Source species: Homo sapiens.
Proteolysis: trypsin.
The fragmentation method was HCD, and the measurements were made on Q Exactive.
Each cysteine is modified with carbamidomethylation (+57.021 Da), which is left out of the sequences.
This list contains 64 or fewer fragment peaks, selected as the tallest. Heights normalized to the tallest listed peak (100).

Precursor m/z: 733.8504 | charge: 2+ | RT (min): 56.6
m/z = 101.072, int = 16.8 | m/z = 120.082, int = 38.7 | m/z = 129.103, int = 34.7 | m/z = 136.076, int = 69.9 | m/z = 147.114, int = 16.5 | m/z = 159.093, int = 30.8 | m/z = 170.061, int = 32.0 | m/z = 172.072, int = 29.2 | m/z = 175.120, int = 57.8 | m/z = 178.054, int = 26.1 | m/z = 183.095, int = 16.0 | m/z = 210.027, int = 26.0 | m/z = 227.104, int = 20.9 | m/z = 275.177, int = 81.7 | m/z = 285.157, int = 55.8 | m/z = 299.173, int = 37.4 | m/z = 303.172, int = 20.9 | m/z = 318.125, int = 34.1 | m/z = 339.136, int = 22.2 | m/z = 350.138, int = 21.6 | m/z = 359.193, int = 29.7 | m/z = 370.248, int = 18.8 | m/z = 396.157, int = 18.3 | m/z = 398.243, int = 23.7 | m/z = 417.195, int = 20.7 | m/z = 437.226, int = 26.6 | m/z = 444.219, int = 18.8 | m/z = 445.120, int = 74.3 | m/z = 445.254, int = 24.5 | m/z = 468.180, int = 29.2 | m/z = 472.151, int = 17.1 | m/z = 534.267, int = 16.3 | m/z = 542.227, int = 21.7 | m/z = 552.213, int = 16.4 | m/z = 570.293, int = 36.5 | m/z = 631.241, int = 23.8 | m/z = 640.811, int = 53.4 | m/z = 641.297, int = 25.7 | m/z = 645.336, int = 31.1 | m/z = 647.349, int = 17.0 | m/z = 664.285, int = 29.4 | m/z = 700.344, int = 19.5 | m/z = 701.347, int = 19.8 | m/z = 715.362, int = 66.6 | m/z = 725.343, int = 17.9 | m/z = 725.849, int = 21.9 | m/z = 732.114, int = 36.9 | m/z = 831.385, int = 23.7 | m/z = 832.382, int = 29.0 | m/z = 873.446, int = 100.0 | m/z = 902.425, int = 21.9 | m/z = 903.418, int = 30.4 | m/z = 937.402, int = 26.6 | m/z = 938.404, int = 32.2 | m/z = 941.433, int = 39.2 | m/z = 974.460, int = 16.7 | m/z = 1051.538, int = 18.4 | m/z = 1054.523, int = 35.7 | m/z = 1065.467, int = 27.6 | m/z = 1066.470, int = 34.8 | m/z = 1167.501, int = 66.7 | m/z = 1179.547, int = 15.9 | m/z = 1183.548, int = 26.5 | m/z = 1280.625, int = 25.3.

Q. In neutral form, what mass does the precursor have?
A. 1465.686 Da, found by subtracting 1.00728 from the m/z and multiplying the difference by 2.

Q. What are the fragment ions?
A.
* 147.114 = y1 +K
* 359.193 = y3 +PD
* 570.293 = y5 +PN
* 941.433 = y9
* 1054.523 = y10 +L
* 1183.548 = y11 +E
* 1280.625 = y12 +P
* 640.811 = y12(2+)
* 129.103 = y1-H2O
* 725.343 = parent-NH3(2+)
* 101.072 = imm. Q
* 159.093 = imm. W
* 725.849 = parent-NH3(2+) iso1

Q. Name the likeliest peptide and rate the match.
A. {"WPELGDAQPNPDK": "99%"}

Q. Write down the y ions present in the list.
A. y1, y3, y5, y9, y10, y11 and y12.

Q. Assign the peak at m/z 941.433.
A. The signal at m/z 941.433 is annotated y9: the last 9 residues (GDAQPNPDK), charge 1+.

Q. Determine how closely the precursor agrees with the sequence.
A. From the calculated m/z, 733.8492, an error of +1.7 ppm follows.